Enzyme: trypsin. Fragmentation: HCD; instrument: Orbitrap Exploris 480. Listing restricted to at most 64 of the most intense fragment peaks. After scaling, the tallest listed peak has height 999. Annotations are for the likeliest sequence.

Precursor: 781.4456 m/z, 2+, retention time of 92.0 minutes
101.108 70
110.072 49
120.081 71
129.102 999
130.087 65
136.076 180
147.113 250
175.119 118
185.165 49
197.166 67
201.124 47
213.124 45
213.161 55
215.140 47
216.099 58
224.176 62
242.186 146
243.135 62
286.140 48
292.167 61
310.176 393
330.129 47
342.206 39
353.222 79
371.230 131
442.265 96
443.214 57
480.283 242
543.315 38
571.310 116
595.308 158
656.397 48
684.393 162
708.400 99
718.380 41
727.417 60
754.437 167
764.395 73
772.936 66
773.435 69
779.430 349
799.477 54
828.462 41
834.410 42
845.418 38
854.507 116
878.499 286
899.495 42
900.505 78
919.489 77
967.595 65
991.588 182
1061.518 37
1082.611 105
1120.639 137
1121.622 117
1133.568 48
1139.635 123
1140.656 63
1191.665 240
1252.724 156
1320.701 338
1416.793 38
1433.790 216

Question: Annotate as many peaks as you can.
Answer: 147.113 is y1+ +K, 310.176 is y2+ +Y, 480.283 is y4+ +GI, 595.308 is y5+ +D, 708.400 is y6+ +I, 779.430 is y7+ +A, 878.499 is y8+ +V, 991.588 is y9+ +L, 1120.639 is y10+ +E, 1191.665 is y11+ +A, 1320.701 is y12+ +E, 1433.790 is y13+ +L, 242.186 is b2+ +KL, 371.230 is b3+ +E, 442.265 is b4+ +A, 571.310 is b5+ +E, 684.393 is b6+ +L, 854.507 is b8+ +VA, 967.595 is b9+ +I, 1082.611 is b10+ +D, 1139.635 is b11+ +G, 1252.724 is b12+ +I, 129.102 is y1-H2O+, 130.087 is y1-NH3+, 292.167 is y2-H2O+, 224.176 is b2-H2O+, 353.222 is b3-H2O+, 1121.622 is b11-H2O+, 101.108 is a1+, 543.315 is a5+, 656.397 is a6+, 772.936 is prec-NH3++, 185.165 is int. LV-CO, 213.161 is int. LV, 215.140 is int. LE-CO, 243.135 is int. LE, 286.140 is int. IDG, 330.129 is int. EAE, 443.214 is int. LEAE, 136.076 is imm(Y), 773.435 is prec-NH3++ M+1

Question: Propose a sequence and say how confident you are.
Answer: KLEAELVAIDGIYK
Assignment confidence: 0.99

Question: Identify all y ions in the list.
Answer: y1, y2, y4, y5, y6, y7, y8, y9, y10, y11, y12 and y13.

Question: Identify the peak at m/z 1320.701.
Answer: m/z 1320.701 is y12+: the last 12 residues (EAELVAIDGIYK), charge 1+.

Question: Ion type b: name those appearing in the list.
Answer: b2, b3, b4, b5, b6, b8, b9, b10, b11 and b12.